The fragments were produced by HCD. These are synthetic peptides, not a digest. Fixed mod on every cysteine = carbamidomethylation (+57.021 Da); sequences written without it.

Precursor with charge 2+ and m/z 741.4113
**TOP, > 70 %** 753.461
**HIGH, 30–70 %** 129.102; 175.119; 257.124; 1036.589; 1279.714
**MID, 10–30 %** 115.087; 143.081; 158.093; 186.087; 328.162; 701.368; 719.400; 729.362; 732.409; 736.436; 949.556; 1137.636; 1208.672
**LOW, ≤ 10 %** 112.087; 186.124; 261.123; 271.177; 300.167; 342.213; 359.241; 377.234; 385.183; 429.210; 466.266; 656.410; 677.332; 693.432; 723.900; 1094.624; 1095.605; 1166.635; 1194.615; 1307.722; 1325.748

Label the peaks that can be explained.
175.119 y1 | 359.241 y3 | 656.410 y6 | 753.461 y7 | 377.234 y7 2+ | 143.081 b2 | 257.124 b3 | 328.162 b4 | 429.210 b5 | 729.362 b8 | 1194.615 b13 | 1307.722 b14 | 158.093 y1-NH3 | 271.177 y2-NH3 | 342.213 y3-NH3 | 736.436 y7-NH3 | 949.556 y9-NH3 | 1036.589 y10-NH3 | 1137.636 y11-NH3 | 1208.672 y12-NH3 | 115.087 a2 | 300.167 a4 | 701.368 a8 | 1166.635 a13 | 1279.714 a14 | 732.409 p-H2O 2+ | 186.087 AN internal | 466.266 PPSIA internal | 112.087 imm(R-NH3)

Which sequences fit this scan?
{"AANATSGRPPSIALR": "firm, 99%"}